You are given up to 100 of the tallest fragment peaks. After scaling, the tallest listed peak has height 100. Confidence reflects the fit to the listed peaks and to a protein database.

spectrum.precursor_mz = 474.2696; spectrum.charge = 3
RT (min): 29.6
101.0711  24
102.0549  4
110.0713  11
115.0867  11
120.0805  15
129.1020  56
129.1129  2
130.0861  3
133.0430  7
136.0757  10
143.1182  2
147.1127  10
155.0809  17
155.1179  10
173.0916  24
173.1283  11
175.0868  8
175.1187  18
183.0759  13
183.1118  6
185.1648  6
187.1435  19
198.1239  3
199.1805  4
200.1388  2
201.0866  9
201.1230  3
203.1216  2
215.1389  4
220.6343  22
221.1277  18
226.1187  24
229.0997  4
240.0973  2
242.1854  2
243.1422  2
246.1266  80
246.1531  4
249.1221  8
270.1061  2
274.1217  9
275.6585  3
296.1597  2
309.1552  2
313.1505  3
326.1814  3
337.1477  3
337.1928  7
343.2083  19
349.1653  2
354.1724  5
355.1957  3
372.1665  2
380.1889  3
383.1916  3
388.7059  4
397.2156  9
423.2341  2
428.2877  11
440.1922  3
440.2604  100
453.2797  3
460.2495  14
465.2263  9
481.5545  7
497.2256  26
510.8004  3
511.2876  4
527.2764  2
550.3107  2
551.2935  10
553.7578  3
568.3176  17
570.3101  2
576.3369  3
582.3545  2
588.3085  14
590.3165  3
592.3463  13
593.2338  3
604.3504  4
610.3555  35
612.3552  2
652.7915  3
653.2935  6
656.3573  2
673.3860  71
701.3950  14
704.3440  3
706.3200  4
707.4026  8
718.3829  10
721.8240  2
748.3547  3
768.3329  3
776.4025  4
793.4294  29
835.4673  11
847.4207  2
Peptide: EASLKVPQQPPAR [secure, 99%]
Modifications: none; Mass error: +2.5 ppm; Share of listed intensity explained: 38%; Bonds covered: 8 of 12; Neutral mass: 1419.787 Da
Assigned peaks: 440.26 y4; 610.36 b6-H2O; 793.43 y7; 101.07 imm Q; 173.09 a2; 220.63 y4++; 343.21 y3; 175.12 y1; 568.32 y5; 183.08 b2-H2O; 428.29 internal SLKV; 835.47 b8-H2O; 551.29 y5-NH3; 397.22 y7++; 201.09 b2; 707.40 b7-H2O; 246.15 y2; 102.05 a1; 511.29 b5-H2O; 388.71 y7-NH3++; 776.40 y7-NH3; 453.28 internal KVPQ; 510.80 y9++; 383.19 b4-H2O; 326.18 y3-NH3; 423.23 y4-NH3; 270.11 b3-H2O; 129.11 imm R

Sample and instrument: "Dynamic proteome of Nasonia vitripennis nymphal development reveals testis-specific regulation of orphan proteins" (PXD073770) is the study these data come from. The sample material stems from Nasonia vitripennis. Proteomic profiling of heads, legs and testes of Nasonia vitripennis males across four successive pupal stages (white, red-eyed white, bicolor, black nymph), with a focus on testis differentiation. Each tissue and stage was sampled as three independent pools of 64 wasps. Protein digestion was performed with trypsin. Recorded on Q Exactive HF.